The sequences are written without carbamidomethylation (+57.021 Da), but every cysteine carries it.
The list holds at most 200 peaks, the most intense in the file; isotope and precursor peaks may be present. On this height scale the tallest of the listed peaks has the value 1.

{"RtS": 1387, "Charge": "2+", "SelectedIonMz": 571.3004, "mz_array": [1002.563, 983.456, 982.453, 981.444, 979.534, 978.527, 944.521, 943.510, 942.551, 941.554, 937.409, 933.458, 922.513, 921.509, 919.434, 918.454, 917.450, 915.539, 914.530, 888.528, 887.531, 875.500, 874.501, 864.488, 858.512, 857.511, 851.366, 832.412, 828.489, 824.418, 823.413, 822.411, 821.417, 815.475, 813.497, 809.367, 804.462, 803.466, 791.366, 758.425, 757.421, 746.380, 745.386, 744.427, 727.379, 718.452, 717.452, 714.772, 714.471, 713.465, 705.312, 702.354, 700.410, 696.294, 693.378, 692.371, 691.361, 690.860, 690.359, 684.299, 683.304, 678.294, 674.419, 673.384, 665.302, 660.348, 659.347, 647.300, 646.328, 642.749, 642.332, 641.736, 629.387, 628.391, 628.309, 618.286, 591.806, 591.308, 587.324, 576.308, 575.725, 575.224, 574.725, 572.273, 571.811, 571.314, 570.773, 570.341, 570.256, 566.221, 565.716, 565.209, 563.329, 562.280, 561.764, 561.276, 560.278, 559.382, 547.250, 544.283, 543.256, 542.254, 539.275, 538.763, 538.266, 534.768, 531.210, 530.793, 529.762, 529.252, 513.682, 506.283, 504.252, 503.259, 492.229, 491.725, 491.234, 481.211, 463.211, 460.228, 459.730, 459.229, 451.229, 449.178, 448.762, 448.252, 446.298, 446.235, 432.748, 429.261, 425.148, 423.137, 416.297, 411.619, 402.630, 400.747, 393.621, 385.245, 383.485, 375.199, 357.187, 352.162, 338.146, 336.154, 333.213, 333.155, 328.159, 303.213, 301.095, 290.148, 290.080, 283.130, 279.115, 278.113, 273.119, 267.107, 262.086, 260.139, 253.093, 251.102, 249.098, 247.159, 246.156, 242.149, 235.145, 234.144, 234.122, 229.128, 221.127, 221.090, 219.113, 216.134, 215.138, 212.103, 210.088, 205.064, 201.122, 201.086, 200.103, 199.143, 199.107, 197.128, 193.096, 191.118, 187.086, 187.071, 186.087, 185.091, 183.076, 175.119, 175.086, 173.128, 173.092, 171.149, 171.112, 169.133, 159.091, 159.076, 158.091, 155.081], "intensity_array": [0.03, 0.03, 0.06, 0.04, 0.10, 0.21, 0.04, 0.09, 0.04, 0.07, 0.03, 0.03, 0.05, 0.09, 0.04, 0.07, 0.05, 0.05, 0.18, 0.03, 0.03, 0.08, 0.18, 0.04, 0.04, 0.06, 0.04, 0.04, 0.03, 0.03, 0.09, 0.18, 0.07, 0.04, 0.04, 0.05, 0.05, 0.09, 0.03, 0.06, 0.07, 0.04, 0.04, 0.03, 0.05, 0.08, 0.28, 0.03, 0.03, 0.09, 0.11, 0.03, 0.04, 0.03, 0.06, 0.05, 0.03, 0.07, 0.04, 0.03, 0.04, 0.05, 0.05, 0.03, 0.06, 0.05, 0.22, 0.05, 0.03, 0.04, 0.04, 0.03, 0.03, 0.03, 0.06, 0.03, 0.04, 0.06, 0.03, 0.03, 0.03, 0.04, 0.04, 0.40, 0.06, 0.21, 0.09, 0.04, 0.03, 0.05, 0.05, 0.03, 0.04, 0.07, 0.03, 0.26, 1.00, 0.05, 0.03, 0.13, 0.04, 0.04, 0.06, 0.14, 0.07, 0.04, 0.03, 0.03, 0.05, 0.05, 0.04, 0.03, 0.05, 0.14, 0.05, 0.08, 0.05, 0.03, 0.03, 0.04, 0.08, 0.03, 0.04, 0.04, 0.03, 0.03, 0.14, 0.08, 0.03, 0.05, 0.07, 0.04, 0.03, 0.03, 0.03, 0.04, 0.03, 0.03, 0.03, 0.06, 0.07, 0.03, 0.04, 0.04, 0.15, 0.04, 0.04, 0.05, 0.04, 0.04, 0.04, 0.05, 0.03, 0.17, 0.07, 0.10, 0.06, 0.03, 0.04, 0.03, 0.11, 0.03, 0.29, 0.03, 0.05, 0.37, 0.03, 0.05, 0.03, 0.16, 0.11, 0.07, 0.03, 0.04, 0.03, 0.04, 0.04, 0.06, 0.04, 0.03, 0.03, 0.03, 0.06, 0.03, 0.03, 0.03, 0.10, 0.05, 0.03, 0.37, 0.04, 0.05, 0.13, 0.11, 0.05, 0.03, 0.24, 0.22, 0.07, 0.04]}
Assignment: YGGM[Oxidation]GTILVSK
Confidence: almost certain
Modifications: oxidation on M4
Formula: C50H84N12O16S
Monoisotopic mass: 1140.5849 Da
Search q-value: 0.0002
Precursor neutral mass: 1140.586 Da
Peak assignments: 193.096 -> a2, 216.134 -> y2-H2O, 221.090 -> b2, 234.144 -> y2, 235.145 -> y2 iso1, 262.086 -> int GGM[Oxidation], 278.113 -> b3, 279.115 -> b3 iso1, 333.213 -> y3, 385.245 -> int GTIL, 400.747 -> y8-CH4SO^2+, 425.148 -> b4, 432.748 -> y8^2+, 446.298 -> y4, 559.382 -> y5, 565.209 -> b6-H2O, 678.294 -> b7-H2O, 696.294 -> b7, 717.452 -> y7, 718.452 -> y7 iso1, 745.386 -> b8-CH4SO, 791.366 -> b8-H2O, 857.511 -> y9-CH4SO, 858.512 -> y9-CH4SO iso1, 864.488 -> y8, 914.530 -> y10-CH4SO, 915.539 -> y10-CH4SO iso1, 921.509 -> y9, 922.513 -> y9 iso1, 978.527 -> y10, 979.534 -> y10 iso1

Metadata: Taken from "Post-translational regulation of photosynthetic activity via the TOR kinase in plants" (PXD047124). The material is from Nicotiana benthamiana. The digestion used trypsin. Which instrument and fragmentation? Q Exactive and HCD.